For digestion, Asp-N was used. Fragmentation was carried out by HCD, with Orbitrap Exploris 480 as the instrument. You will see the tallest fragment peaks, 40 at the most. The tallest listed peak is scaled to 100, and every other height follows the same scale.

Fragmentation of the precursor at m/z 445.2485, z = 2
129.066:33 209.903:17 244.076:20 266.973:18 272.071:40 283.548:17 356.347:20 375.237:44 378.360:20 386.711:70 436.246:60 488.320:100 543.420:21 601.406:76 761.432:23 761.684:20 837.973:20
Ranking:
1. QC[+57.0215]ILTRV, 0.99
PTMs: carbamidomethylation on C2
Chemical formula: C37H68N12O11S
Mass error: -3.0 ppm
Share of listed intensity explained: 67%
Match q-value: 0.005
Neutral mass: 888.482 Da
Cleavage: one end was not made by the enzyme
Ion assignments:
129.066 33 none
209.903 17 none
244.076 20 none
266.973 18 none
272.071 40 b2-NH3
283.548 17 none
356.347 20 none
375.237 44 y3
378.360 20 none
386.711 70 b6²⁺
436.246 60 parent-H2O²⁺
488.320 100 y4
543.420 21 none
601.406 76 y5
761.432 23 y6
761.684 20 none
837.973 20 none